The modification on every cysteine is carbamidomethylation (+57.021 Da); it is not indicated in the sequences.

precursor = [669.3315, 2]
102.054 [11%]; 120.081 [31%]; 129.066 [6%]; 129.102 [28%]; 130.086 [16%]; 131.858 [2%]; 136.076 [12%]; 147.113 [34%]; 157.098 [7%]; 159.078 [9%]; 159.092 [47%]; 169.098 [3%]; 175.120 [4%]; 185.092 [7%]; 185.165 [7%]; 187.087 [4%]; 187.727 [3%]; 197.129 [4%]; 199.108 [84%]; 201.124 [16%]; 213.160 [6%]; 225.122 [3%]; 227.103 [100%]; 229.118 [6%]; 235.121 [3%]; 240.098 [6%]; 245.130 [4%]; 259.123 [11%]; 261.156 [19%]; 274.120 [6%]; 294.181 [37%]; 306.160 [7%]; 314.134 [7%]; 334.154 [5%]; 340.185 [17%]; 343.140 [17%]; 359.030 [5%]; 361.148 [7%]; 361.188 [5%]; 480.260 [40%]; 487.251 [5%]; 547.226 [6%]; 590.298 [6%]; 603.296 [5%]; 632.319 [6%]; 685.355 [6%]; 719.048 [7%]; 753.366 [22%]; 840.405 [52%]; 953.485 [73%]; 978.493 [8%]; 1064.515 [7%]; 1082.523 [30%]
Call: ASPELSSWWFK
Probability correct: 0.99
Modified residues: none | Formula: C65H88N14O17 | Monoisotopic mass: 1336.6452 Da | Backbone bonds with an ion: 8 of 10 | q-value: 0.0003 | Protein: Uncharacterized protein (TPE_2547, S6A962) | Protein positions: 167-177
What each peak is:
E immonium	102.054
F immonium	120.081
y1-H2O	129.102
y1-NH3	130.086
y1	147.113
internal-SP-CO	157.098
b2	159.078
W immonium	159.092
internal-SP	185.092
internal-PE-CO	199.108
internal-LS	201.124
internal-PE	227.103
internal-SW	274.120
y2	294.181
internal-WF-CO	306.160
internal-SPE	314.134
internal-WF	334.154
internal-PEL	340.185
internal-SSW-H2O	343.140
internal-SSW	361.148
y3	480.260
internal-SSWW	547.226
y9²⁺	590.298
y5	753.366
y6	840.405
y7	953.485
y8-H2O	1064.515
y8	1082.523

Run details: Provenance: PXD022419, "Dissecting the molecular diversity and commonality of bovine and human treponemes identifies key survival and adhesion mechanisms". The sample: organism: Treponema pedis; material: cell pellet. The digest was prepared with trypsin. MS instrument: Q Exactive.